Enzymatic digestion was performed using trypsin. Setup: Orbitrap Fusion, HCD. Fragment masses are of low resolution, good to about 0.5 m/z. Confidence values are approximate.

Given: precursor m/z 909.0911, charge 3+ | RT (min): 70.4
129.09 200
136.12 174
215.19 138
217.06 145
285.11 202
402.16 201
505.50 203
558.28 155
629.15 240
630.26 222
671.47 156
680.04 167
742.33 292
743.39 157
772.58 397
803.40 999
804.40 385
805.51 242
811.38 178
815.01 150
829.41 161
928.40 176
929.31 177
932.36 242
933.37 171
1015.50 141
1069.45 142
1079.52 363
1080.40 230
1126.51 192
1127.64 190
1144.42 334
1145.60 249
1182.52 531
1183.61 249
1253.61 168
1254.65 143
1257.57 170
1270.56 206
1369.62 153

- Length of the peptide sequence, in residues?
  Length: 24 residues.

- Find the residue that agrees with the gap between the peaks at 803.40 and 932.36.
  Here the gap is 128.96, a match for glutamate (E) with its residue mass of 129.04.

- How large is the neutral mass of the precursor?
  2724.251 Da, which is the difference m/z − 1.00728 multiplied by 3.

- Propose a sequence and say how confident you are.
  {"AYHEQLSVSEITNACFEPSNQMVK": "firm"}

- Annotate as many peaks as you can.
  * 803.40 = y7
* 1182.52 = y10
* 772.58 = b14²⁺
* 804.40 = y7 iso1
* 1079.52 = y9
* 1144.42 = b10
* 742.33 = b6
* 1183.61 = y10 iso1
* 1145.60 = b10 iso1
* 932.36 = y8
* 629.15 = b5
* 1080.40 = y9 iso1
* 402.16 = y7²⁺
* 129.09 = y1-H2O
* 1126.51 = b10-H2O
* 811.38 = b7-H2O
* 928.40 = b8
* 136.12 = imm(Y)
* 933.37 = y8 iso1
* 1257.57 = b11
* 1253.61 = y11
* 680.04 = b12²⁺
* 829.41 = b7
* 743.39 = b6 iso1
* 815.01 = b15-H2O²⁺
* 217.06 = b2-H2O
* 1254.65 = y11 iso1
* 1015.50 = b9

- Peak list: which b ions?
  b5, b6, b7, b8, b9, b10, b11, b12 and b14.